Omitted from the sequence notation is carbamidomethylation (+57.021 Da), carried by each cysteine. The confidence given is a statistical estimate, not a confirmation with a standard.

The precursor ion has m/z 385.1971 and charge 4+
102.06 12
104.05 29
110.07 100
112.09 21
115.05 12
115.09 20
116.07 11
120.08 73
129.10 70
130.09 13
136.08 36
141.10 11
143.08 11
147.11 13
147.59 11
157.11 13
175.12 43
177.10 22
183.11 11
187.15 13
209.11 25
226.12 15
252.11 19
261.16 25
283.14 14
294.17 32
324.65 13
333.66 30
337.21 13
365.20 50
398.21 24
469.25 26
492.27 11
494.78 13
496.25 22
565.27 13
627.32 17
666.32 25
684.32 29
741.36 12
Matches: {"RHAMSTLNSAAHNK": 0.99}
Modified residues: none | Precursor mass error: +0.9 ppm | Share of listed intensity explained: 65% | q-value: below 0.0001 | Protein match: Cullin binding protein CanA (NCU08875, V5IKW9) | Taxon: Neurospora crassa | Observed mass: 1536.759 Da | Order not fixed by the main ion series: R1-H2, S5-T6, L7-N8, S9-A10
Peak labels: 110.07 (H immonium), 129.10 (y1-H2O), 365.20 (b3), 294.17 (b2), 333.66 (b6-H2O^2+), 104.05 (M immonium), 684.32 (b6), 469.25 (y4), 261.16 (y2), 666.32 (b6-H2O), 398.21 (y3), 496.25 (b4), 112.09 (R-NH3 immonium), 115.09 (int. AA-CO), 252.11 (int. HN), 627.32 (y6), 283.14 (b5-H2O^2+), 147.11 (y1), 130.09 (y1-NH3), 565.27 (b5-H2O), 337.21 (a3), 143.08 (int. AA), 147.59 (b2^2+), 183.11 (b3^2+)

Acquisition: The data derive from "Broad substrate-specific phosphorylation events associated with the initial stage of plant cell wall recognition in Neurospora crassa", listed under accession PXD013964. The sample comes from Neurospora crassa. Sample details: strain: FGSC 2489; genotype: wild type; medium: Vogel's salts, pre-grown on 2% sucrose; treatment: D-galacturonic acid + L-rhamnose; dose: 1 mM each; time: 2 minute. Digestion: trypsin. Source instrument: Q Exactive.